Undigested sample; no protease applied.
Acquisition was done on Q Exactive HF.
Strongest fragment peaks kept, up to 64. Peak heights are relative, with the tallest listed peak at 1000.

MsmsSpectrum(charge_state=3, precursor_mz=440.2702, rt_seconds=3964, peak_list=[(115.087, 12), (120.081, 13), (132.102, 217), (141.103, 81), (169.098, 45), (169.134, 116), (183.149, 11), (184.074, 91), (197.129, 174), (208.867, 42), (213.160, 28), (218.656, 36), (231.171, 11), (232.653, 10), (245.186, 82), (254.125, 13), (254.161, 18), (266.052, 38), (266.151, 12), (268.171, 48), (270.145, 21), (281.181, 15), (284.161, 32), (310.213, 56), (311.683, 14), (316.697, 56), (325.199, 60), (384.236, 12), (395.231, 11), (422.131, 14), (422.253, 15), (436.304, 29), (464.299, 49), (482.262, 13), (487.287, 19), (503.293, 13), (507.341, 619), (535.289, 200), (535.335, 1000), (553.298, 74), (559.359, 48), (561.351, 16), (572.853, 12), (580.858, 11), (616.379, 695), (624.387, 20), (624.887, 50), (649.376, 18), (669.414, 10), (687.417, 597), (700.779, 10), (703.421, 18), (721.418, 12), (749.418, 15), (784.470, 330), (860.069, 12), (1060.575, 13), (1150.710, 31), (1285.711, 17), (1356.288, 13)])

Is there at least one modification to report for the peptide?
No reportable modification.

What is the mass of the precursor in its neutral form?
Neutral mass: 1317.789 Da; formula: (m/z − 1.00728) × 3.

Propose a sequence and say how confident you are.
{"APRPLPAGGRLTL": "99%"}

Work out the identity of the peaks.
b(5) (535.335), y(6) (616.379), a(5) (507.341), y(7) (687.417), y(8) (784.470), y(1) (132.102), a(2) (141.103), b(3) (325.199), b(6)^2 (316.697), PRPL internal (464.299), y(5) (559.359), b(5)^2 (268.171), b(2) (169.098), y(11) (1150.710), y(12)^2 (624.387), b(10)^2 (487.287), b(7) (703.421), PR internal (254.161), PRPLP internal (561.351), b(4) (422.253), GGRL internal (384.236)

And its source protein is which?
Alpha-L-iduronidase (IDUA, P35475), residues 514 to 526.

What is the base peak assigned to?
At m/z 535.335: b(5), corresponding to the first 5 residues (APRPL), charge 1+.

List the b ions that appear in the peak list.
b2, b3, b4, b5, b6, b7 and b10.

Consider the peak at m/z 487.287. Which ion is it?
At m/z 487.287: b(10)^2, corresponding to the first 10 residues (APRPLPAGGR), charge 2+.